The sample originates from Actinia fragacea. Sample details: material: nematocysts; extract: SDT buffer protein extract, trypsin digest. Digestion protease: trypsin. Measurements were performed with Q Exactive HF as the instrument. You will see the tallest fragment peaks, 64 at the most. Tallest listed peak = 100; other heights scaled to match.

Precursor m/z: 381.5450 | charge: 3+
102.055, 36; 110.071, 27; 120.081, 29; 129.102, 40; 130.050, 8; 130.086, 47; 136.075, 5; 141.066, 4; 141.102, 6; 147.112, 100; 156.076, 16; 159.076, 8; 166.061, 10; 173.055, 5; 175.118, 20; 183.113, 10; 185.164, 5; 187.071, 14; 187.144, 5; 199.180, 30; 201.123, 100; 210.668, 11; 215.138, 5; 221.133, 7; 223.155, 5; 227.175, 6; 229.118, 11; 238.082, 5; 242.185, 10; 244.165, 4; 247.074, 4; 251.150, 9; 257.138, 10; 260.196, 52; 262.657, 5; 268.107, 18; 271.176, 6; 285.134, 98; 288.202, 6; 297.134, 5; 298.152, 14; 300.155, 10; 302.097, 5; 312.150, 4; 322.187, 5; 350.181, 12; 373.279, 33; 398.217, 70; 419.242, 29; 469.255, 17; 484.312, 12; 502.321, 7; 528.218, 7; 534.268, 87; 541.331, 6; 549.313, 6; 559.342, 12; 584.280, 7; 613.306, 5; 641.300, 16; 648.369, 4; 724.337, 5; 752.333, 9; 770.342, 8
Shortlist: {"FHIADGELIK": "99%"}
Mods: none
Mass error: +0.0 ppm
Backbone bonds with an ion: 8 of 9
Explained peaks:
immonium E	102.06
immonium H	110.07
immonium F	120.08
y1-18	129.10
y1-17	130.09
y1	147.11
int. AD-28	159.08
int. DG	173.06
int. AD	187.07
y3^2	187.14
int. LI-28	199.18
int. HI-28	223.16
int. LI	227.18
y2-18	242.19
int. HI	251.15
a2	257.14
y2	260.20
b2	285.13
int. IAD	300.16
int. DGE	302.10
b6-18^2	312.15
int. HIA	322.19
y3	373.28
b3	398.22
b4	469.26
y4-18	484.31
y4	502.32
y5-18	541.33
y5	559.34
b5	584.28
a6	613.31
b6	641.30
b7-18	752.33
b7	770.34